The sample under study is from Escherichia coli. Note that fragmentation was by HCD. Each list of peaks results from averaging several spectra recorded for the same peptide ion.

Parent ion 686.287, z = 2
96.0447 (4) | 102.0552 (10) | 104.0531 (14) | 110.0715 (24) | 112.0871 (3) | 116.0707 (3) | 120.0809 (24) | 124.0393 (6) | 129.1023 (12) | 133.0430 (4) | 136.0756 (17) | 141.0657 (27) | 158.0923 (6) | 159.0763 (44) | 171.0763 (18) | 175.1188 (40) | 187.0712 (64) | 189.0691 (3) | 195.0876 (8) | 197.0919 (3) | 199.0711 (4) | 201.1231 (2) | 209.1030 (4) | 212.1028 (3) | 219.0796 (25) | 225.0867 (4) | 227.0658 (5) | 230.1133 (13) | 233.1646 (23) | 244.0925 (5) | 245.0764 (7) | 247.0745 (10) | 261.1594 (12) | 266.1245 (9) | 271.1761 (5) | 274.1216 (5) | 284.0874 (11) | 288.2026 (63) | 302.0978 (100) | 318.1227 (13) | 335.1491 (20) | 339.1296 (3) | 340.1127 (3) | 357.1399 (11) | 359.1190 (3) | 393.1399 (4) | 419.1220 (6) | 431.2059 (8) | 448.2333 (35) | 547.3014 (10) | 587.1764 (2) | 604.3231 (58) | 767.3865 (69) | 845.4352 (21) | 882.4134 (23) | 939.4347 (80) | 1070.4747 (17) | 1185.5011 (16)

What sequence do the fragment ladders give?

With m/z 686.287 and charge 2+, the precursor has a neutral mass of 1370.559 Da.

The y-ion series, read from the C-terminus, with a start of 19.018 (water plus a proton):
y1 175.1188: +156.1010 = R
y 335.1491: +160.0303 = perhaps C + G (order unknown)
y 448.2333: +113.0842 = L/I
y 547.3014: +99.0681 = V
y 604.3231: +57.0217 = G
y 767.3865: +163.0634 = Y
y 882.4134: +115.0269 = D
y 939.4347: +57.0213 = G
y 1070.4747: +131.0400 = M
y 1185.5011: +115.0264 = D
Last y ion to whole peptide (MH+): 186.07 = perhaps W, or A + D, or E + G (order unknown)

b series read N-terminus first; origin at a proton (1.007):
b 187.0712: +186.0639 = perhaps W, or A + D, or E + G (order unknown)
b 302.0978: +115.0266 = D

Combined: [gap 186.0639]DMGDYGVL[gap 160.0303]R. These steps give only the mass of each gap. Read L as L or I.

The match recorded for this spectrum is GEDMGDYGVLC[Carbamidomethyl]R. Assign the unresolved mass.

186.0639: GE, 186.064 by calculation
160.0303: C[Carbamidomethyl], 160.031 by calculation
The whole peptide comes to 1370.559 Da, against 1370.559 measured.

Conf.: 0.99
Interpreted peaks: 102.0552 [E immonium]; 104.0531 [M immonium]; 112.0871 [R-NH3 immonium]; 133.0430 [C(cam) immonium]; 136.0756 [Y immonium]; 158.0923 [y1-NH3]; 159.0763 [a2]; 175.1188 [y1]; 187.0712 [b2]; 189.0691 [int. MG]; 219.0796 [int. DM-CO]; 227.0658 [int. ED-H2O]; 245.0764 [int. ED]; 247.0745 [int. DM]; 274.1216 [int. LC[Carbamidomethyl]]; 284.0874 [b3-H2O]; 302.0978 [b3]; 318.1227 [y2-NH3]; 335.1491 [y2]; 393.1399 [int. GDYG]; 419.1220 [int. DMGD]; 431.2059 [y3-NH3]; 448.2333 [y3]; 547.3014 [y4]; 587.1764 [b6-H2O]; 604.3231 [y5]; 767.3865 [y6]; 882.4134 [y7]; 939.4347 [y8]; 1070.4747 [y9]; 1185.5011 [y10]